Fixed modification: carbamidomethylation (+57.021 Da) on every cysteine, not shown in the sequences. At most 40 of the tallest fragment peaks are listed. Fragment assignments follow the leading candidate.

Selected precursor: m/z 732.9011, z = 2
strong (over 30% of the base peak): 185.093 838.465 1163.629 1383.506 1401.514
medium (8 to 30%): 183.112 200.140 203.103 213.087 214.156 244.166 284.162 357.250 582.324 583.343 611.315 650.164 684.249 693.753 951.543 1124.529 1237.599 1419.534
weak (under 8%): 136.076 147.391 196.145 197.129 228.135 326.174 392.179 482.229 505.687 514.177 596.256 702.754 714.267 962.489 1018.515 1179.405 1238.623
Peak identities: 357.250 (y3), 583.343 (y5), 838.465 (y8), 951.543 (y9), 1163.629 (y11), 582.324 (y11^2), 203.103 (b2), 185.093 (b2-18), 284.162 (b3-18), 197.129 (internal VP), 213.087 (internal PD)
Possible identities:
1. TTVPDLPSAPEPLK - high
Explained intensity: 47%
Source protein: Uncharacterized protein LOC113503390 (LOC113503390, A0A7E5WL96)
Organism: Trichoplusia ni
Observed mass: 1463.788 Da

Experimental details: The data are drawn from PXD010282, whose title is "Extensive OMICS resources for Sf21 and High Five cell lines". The study covers Spodoptera frugiperda and Trichoplusia ni. Conditions of this sample: strain: High Five; material: cells; extract: tryptic peptides, high pH reversed-phase prefractionated; method: MaxQuant Andromeda peak list, HCD FTMS. The protein sample was treated with trypsin for digestion. Charge deconvolution was applied to those fragments whose charge was readable.